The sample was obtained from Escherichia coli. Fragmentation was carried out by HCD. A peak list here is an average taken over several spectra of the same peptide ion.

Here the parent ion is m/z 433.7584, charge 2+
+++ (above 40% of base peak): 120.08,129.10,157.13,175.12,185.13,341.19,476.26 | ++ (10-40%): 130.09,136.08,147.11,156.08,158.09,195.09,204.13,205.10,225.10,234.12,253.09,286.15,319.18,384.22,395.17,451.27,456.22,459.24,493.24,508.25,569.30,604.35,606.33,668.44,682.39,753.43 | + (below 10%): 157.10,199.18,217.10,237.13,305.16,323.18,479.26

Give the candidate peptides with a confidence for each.
IALIDHGK
Certainty: 0.99

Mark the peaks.
129.10 y1-18; 130.09 y1-17; 147.11 y1; 157.13 a2; 185.13 b2; 204.13 y2; 323.18 y3-18; 341.19 y3; 456.22 y4; 479.26 internal-LIDH; 569.30 y5; 682.39 y6; 753.43 y7

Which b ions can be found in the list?
b2.